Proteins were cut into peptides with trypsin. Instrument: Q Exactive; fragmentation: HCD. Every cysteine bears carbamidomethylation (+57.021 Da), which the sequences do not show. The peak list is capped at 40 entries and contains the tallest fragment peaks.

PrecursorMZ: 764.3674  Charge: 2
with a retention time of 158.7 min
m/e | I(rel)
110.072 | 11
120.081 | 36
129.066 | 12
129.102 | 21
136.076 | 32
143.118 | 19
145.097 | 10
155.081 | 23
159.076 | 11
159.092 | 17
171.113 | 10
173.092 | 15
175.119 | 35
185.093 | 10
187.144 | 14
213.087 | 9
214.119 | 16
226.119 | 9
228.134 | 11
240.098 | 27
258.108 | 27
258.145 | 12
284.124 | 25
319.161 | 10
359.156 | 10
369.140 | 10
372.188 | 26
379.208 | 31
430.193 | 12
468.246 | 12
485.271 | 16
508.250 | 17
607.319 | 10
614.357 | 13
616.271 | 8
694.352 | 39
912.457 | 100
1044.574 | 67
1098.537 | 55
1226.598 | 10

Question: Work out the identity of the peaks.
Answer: y8 = 912.46, y9 = 1098.54, y6 = 694.35, F immonium = 120.08, y1 = 175.12, y3 = 379.21, EQ-H2O internal = 240.10, EQ internal = 258.11, b3-H2O = 284.12, b2-H2O = 155.08, y4 = 508.25, W immonium = 159.09, b2 = 173.09, b4 = 430.19, ASV internal = 258.15, AS internal = 159.08, y10 = 1226.60, TEQ internal = 359.16, a2 = 145.10, y5 = 607.32, b5 = 616.27

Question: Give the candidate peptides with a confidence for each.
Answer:
- ATEQWFASVEGFR - confident, 99%

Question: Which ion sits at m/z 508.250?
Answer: m/z 508.250 represents y4, namely the last 4 residues (EGFR), charge 1+.

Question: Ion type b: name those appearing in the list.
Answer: b2, b4 and b5.

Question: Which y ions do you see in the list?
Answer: y1, y3, y4, y5, y6, y8, y9 and y10.

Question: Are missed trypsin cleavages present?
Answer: No missed cleavages.